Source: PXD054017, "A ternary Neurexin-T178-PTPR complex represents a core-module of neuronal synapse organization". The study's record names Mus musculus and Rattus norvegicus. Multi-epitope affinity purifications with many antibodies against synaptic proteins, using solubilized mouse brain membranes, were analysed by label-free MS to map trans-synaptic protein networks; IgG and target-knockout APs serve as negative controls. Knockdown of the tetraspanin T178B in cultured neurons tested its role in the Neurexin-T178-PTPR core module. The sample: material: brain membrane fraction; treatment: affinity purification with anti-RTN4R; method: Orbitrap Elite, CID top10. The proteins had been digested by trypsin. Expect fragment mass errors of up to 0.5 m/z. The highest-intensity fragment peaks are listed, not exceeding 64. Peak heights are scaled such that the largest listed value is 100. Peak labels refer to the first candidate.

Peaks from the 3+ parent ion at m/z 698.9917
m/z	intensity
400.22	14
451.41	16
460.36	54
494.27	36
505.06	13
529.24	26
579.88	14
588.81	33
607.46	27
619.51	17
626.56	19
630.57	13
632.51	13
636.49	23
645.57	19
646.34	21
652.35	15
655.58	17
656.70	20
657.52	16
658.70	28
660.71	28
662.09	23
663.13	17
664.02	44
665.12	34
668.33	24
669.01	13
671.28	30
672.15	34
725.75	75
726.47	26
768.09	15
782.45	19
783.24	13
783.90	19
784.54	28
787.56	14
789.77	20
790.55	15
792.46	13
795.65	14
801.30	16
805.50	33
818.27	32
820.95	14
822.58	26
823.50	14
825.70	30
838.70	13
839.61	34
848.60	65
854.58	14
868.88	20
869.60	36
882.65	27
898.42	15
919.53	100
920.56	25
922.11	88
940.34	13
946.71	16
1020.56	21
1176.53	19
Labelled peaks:
494.27,y4
607.46,y5
822.58,y7
919.53,y8
460.36,y8++
1020.56,y9
783.90,y13++
848.60,y14++
922.11,y15++
400.22,b3
529.24,b4
818.27,b6
1176.53,b9
588.81,b9++
671.28,b5-H2O
579.88,b9-H2O++
801.30,b13++ or b6-NH3
823.50,y7 13C
920.56,y8 13C
Possible sequences:
  (fo)-SHFEC(cam)EKETPQSLAFTR 0.85
Explained intensity: 40%
Precursor neutral mass: 2093.953 Da
Stretches of unproven order: S1-H2, C5-E6, K7-E8, Q11-S12, A14-R17